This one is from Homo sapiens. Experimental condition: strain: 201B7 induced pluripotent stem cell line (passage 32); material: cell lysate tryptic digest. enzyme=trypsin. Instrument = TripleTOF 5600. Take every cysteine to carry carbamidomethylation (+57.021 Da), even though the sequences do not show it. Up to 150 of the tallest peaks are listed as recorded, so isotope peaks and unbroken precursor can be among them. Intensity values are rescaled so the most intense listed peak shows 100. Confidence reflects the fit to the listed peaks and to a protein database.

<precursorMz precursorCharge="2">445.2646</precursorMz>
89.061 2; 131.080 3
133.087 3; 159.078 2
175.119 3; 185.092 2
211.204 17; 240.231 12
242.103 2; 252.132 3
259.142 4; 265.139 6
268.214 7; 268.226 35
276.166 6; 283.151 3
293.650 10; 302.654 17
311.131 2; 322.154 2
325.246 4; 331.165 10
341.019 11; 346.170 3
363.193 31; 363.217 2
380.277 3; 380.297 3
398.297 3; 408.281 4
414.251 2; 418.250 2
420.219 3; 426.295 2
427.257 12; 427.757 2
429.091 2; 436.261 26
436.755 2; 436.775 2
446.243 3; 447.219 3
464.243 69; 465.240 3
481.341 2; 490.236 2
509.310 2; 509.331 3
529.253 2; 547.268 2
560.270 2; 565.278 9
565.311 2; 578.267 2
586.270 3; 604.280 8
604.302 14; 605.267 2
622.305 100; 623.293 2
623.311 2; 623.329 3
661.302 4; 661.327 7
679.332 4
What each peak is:
ion	m/z
y1+	175.12
a1+	240.23
y2-NH3+	259.14
b1+	268.23
y2+	276.17
y5++	283.15
y6-H2O++	302.65
b2+	325.25
y3-NH3+	346.17
y3+	363.19
a3+	398.30
b3-H2O+	408.28
b3+	426.30
parent-H2O++	436.26
parent-NH3++	436.76
y4-NH3+	447.22
y4+	464.24
b4-H2O+	509.33
y6-H2O+	604.30
y6+	622.31
y6+ iso1	623.31
Hits:
- [Myristoyl]-GGTTSTR	90%
Modified residues: myristoylation on the N-terminus
Formula: C39H72N10O13
Precursor mass error: -15.0 ppm
Protein's organism: Homo sapiens
Precursor neutral mass: 888.515 Da